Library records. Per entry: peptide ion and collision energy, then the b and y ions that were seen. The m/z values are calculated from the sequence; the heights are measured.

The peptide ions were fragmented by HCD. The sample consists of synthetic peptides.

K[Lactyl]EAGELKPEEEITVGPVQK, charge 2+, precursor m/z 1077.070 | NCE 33
147.113 7 y1
275.171 24 y2
330.166 45 b2
374.240 5 y3
401.203 30 b3
458.225 10 b4
471.293 36 y4
528.314 100 y5
587.267 37 b5
627.382 20 y6
656.817 5 b11^2
700.351 24 b6
727.398 5 y13^2
728.430 23 y7
828.446 14 b7
841.514 11 y8
912.491 4 y17^2
970.557 6 y9
1099.599 4 y10
1312.627 9 b11
1325.695 91 y12
1425.711 7 b12
1453.790 13 y13
1526.758 6 b13
1566.874 11 y14
1625.827 10 b14
1682.848 5 b15
1752.938 4 y16

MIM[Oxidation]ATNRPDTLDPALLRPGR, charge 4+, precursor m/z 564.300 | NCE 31
165.100 1 y3^2
175.119 4 y1
232.140 1 y2
245.132 12 b2
293.856 1 y8^3
299.693 1 y5^2
329.193 3 y3
332.198 1 y9^3
356.235 1 y6^2
391.753 1 y7^2
392.167 5 b3
440.280 100 y8^2
497.793 2 y9^2
554.335 1 y10^2
597.999 4 y16^3
598.378 1 y5
604.859 3 y11^2
621.678 21 y17^3
662.373 1 y12^2
670.690 29 y18^3
708.385 6 y19^3
710.899 2 y13^2
711.462 1 y6
834.396 1 b7
845.971 1 y15^2
879.552 1 y8
931.449 1 b8
994.579 1 y9

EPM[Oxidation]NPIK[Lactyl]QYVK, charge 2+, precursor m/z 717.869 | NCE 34
147.113 62 y1
227.103 6 b2
246.181 22 y2
409.245 12 y3
474.282 8 y7^2
531.303 6 y8^2
537.303 16 y4
737.419 58 y5
850.503 8 y6
947.556 100 y7
1061.599 28 y8

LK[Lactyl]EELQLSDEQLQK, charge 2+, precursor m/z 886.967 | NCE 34
147.113 42 y1
275.171 27 y2
314.207 100 b2
388.255 30 y3
443.250 50 b3
516.314 26 y4
572.293 20 b4
645.357 23 y5
685.377 9 b5
760.384 15 y6
847.416 57 y7
960.500 50 y8
1088.558 20 y9
1201.642 27 y10
1330.685 27 y11
1459.728 56 y12